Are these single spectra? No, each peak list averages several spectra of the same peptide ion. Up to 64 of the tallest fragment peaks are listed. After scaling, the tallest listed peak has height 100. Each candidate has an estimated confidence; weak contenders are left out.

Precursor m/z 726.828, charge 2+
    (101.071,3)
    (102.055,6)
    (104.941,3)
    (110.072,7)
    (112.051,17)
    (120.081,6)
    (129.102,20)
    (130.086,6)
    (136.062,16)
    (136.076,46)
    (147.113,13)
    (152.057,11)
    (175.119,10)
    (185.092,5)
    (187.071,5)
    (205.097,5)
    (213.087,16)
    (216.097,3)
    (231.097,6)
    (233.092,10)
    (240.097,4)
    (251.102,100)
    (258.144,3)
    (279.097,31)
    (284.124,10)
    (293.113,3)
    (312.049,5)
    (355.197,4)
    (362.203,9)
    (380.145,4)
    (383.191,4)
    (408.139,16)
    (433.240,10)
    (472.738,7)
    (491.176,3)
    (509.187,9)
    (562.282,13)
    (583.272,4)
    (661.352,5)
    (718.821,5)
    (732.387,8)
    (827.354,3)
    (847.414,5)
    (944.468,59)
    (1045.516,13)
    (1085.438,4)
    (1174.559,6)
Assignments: {"a2+": 251.102, "y9+": 944.468, "imm Y": 136.076, "b2+": 279.097, "y1-H2O+": 129.102, "b3+": 408.139, "int. PD": 213.087, "y5+": 562.282, "y10+": 1045.516, "y1+": 147.113, "y4+": 433.240, "int. PDA": 284.124, "b4+": 509.187, "y3+": 362.203, "y7+": 732.387, "y9++": 472.738, "y1-NH3+": 130.086, "y11+": 1174.559, "imm E": 102.055, "int. ET": 231.097, "y6+": 661.352, "int. PD-CO": 185.092, "y8+": 847.414, "int. DA": 187.071, "a3+": 380.145, "int. PDAV": 383.191, "int. PDAVEA": 583.272, "b4-H2O+": 491.176, "imm Q": 101.071, "y2-NH3+": 258.144, "int. YE": 293.113, "int. SQ": 216.097}
What it could be:
* N(deam)YETPDAVEASQK [99%]
PTMs: deamidation on N1; Molecular formula: C61H93N15O26; Calculated monoisotopic mass: 1451.6416 Da; Matched intensity: 80%; Protein's organism: Escherichia coli

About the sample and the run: The sample was obtained from Escherichia coli. Fragmentation mode: HCD.